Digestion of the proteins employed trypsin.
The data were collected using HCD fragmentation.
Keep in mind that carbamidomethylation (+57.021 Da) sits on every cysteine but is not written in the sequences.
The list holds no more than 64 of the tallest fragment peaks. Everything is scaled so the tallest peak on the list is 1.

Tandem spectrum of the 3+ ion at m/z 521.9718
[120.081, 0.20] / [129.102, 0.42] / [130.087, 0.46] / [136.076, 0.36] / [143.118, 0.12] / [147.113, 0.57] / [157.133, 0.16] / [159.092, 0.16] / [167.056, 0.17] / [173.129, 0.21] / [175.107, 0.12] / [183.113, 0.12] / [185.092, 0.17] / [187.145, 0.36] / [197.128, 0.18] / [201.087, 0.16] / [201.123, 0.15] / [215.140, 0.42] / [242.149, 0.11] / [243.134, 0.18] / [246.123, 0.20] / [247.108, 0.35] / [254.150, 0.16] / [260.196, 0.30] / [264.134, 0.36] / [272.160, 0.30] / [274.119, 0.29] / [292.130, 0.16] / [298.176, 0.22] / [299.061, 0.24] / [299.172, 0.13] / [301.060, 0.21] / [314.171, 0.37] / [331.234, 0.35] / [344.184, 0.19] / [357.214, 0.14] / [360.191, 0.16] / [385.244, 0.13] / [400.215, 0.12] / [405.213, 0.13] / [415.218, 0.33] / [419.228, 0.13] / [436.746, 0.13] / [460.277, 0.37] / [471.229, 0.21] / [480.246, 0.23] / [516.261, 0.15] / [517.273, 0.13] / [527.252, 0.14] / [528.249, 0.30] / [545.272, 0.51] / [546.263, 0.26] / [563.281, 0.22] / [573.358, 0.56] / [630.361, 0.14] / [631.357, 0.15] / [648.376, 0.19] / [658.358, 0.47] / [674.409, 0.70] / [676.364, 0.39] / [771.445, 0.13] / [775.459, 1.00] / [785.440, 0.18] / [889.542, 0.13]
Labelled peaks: 147.113 y1, 260.196 y2, 331.234 y3, 460.277 y4, 573.358 y5, 674.409 y6, 775.459 y7, 292.130 b2, 405.213 b3, 563.281 b5, 676.364 b6, 129.102 y1-H2O, 130.087 y1-NH3, 274.119 b2-H2O, 545.272 b5-H2O, 658.358 b6-H2O, 771.445 b7-H2O, 264.134 a2, 648.376 a6, 187.145 internal LT-CO, 197.128 internal LT-H2O, 201.087 internal EA, 215.140 internal LT, 243.134 internal LE, 254.150 internal LTG-H2O, 272.160 internal LTG, 314.171 internal LEA, 344.184 internal TLE, 385.244 internal LTGL, 415.218 internal TLEA, 136.076 immonium Y
Matches:
1. QYLTGLLTTLEAIK | secure
PTMs: none
Chemical formula: C72H122N16O22
Precursor mass error: +1.0 ppm
Intensity explained: 65%
Bond coverage: 11 of 13
Measured neutral mass: 1562.894 Da